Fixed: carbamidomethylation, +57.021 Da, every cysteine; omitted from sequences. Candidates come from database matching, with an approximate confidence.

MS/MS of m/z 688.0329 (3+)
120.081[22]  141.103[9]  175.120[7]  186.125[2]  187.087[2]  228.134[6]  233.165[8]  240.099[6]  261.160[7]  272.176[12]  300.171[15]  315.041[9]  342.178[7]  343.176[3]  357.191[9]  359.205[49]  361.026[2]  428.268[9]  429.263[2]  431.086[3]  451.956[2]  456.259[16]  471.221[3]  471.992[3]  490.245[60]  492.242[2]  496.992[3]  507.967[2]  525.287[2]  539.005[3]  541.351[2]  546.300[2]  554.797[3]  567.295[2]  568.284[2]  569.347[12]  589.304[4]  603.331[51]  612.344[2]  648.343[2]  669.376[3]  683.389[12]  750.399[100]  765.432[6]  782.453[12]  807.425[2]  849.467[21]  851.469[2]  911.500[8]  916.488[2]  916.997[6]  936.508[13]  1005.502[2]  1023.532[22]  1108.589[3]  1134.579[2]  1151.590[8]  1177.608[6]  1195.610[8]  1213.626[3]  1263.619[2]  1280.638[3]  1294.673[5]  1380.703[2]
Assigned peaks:
| m/z | ion |
|---|---|
| 175.120 | y1 |
| 359.205 | y3 |
| 490.245 | y4 |
| 603.331 | y5 |
| 750.399 | y6 |
| 849.467 | y7 |
| 936.508 | y8 |
| 1023.532 | y9 |
| 1151.590 | y10 |
| 1280.638 | y11 |
| 300.171 | b2 |
| 357.191 | b3 |
| 456.259 | b4 |
| 569.347 | b5 |
| 683.389 | b6 |
| 782.453 | b7 |
| 911.500 | b8 |
| 1213.626 | b11 |
| 342.178 | y3-NH3 |
| 567.295 | y10-H2O++ |
| 765.432 | b7-NH3 |
| 1108.589 | b10-H2O |
| 1195.610 | b11-H2O |
| 1294.673 | b12-H2O |
| 272.176 | a2 |
| 428.268 | a4 |
| 541.351 | a5 |
| 228.134 | IN internal |
| 233.165 | FL-CO internal |
| 261.160 | FL internal |
| 343.176 | WGV internal |
| 471.221 | NVEQ internal |
| 120.081 | Imm-F |
Best candidate: LWGVINVEQSSVFLMPSR 99%
PTMs: none
Error: +2.5 ppm
Source protein: Integrin beta-1-binding protein 2 (ITGB1BP2, Q9UKP3)
Residues: 270-287
Taxon: Homo sapiens
Precursor neutral mass: 2061.077 Da
Order taken from the database: L1-W2, P16-S17

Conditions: The sample comes from Homo sapiens. Digested with trypsin. These are HCD spectra.